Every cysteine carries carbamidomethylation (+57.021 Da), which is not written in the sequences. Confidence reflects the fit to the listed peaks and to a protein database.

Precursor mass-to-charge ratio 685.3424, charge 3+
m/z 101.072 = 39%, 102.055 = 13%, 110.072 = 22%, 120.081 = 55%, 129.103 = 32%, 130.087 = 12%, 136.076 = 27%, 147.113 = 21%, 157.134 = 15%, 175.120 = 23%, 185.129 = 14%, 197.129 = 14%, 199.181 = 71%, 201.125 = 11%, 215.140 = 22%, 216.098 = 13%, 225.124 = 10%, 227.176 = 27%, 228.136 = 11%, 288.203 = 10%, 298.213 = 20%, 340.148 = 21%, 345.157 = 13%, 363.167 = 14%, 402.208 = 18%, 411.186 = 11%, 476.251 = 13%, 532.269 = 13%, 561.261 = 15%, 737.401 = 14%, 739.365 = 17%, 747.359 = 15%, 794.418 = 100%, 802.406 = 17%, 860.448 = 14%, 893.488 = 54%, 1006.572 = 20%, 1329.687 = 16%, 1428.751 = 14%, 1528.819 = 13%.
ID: IINNSKDFFDQSLDEIR - 0.90
Mods: none | Calculated monoisotopic mass: 2053.0116 Da | Bonds covered: 5 of 16 | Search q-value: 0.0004 | Residues the ladder does not order: N3-D10, Q11-L13, D14-E15
Peak assignments: 175.120 is y1 | 288.203 is y2 | 532.269 is y4 | 860.448 is y7 | 227.176 is b2 | 199.181 is a2 | 101.072 is immonium Q | 102.055 is immonium E | 120.081 is immonium F

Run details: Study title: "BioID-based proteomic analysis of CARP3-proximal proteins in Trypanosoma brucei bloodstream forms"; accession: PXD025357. Sample from Trypanosoma brucei. Protein digestion was performed with trypsin. Measurements were performed with Q Exactive as the instrument. The software merged each recognised isotope cluster into one peak at charge 1.